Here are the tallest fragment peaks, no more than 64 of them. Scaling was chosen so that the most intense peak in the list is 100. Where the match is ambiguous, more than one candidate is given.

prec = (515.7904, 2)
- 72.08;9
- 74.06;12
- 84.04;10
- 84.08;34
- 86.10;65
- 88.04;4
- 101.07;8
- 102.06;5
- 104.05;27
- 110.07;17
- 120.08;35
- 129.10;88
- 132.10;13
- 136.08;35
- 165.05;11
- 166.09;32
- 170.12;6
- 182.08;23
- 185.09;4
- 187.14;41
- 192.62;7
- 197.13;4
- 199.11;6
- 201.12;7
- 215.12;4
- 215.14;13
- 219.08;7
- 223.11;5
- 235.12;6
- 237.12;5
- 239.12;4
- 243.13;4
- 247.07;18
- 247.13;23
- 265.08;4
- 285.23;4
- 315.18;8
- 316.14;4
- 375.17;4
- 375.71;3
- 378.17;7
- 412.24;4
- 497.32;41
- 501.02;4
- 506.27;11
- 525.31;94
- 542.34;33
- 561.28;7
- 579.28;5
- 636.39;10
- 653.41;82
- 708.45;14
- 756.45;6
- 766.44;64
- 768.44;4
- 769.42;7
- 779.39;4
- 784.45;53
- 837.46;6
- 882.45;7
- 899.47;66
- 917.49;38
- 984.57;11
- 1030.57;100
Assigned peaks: 84.08 imm K-NH3, 86.10 imm L/I, 88.04 imm D, 104.05 imm M, 132.10 y1, 185.09 internal SP, 219.08 internal MD-CO, 247.07 internal MD, 247.13 y2, 315.18 b3, 375.17 internal KMD, 378.17 y3, 497.32 a5, 506.27 y4, 525.31 b5, 636.39 b6-NH3, 653.41 b6, 756.45 a7, 766.44 b7-H2O, 784.45 b7, 882.45 b8-NH3, 899.47 b8, 1030.57 p
Match: RASPIKMDL
Confidence: 99%
Lower-ranked matches: none in contention
Mods: none
Calculated monoisotopic mass: 1029.5641 Da
Bonds covered: 5 of 8
Species: Homo sapiens
Precursor neutral mass: 1029.566 Da
Residues whose order the peaks leave open: R1-S3, P4-I5

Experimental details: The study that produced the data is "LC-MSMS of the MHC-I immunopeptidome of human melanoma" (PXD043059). Species: Homo sapiens. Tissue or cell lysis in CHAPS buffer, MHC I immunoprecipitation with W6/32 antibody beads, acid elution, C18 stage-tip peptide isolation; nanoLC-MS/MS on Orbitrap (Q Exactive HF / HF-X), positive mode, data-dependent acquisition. Digestion enzyme: none used.